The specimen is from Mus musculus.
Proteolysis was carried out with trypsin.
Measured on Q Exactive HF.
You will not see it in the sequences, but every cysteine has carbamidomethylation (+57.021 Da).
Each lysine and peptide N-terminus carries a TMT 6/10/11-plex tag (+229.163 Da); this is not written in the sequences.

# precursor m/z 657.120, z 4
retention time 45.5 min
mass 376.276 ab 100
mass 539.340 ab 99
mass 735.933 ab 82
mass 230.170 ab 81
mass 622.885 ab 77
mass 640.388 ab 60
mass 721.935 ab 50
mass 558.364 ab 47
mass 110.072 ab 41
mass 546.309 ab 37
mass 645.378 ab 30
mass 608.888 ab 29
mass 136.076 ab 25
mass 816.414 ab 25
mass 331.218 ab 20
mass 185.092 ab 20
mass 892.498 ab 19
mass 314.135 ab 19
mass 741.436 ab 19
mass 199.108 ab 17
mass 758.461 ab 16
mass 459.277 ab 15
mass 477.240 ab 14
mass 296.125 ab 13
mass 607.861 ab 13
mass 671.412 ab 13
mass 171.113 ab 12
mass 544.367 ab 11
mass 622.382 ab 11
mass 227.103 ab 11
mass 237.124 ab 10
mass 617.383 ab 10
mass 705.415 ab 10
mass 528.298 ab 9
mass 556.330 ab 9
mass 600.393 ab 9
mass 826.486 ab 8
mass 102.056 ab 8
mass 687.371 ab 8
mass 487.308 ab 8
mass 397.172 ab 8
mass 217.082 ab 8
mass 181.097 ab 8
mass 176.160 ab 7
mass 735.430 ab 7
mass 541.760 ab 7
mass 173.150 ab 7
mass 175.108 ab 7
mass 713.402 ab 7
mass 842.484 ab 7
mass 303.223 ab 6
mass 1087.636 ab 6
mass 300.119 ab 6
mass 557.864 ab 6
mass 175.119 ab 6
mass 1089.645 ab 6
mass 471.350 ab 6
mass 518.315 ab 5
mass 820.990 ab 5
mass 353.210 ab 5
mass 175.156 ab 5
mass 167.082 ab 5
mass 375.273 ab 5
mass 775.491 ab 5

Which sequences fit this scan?
  TQSVLKEPEPTDTTTYK (prob. 99%)

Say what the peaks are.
{"376.276": "y1", "539.340": "y2", "735.933": "b9++", "230.170": "intact tag", "622.885": "b7++", "640.388": "y3", "558.364": "b6++", "546.309": "b3", "645.378": "b4", "136.076": "immonium Y", "331.218": "b1", "892.498": "b12++", "314.135": "int. PTD", "741.436": "y4", "199.108": "int. PT", "758.461": "b5", "459.277": "b2", "296.125": "int. PTD-H2O", "671.412": "b8++", "171.113": "int. PT-CO", "622.382": "y3-H2O", "227.103": "int. EP", "617.383": "a4", "528.298": "b3-H2O", "600.393": "int. LKE", "102.056": "immonium E", "487.308": "int. KE", "217.082": "int. TD", "181.097": "int. PT-H2O", "713.402": "int. KEPE", "842.484": "y5", "303.223": "a1", "471.350": "int. LK", "518.315": "a3"}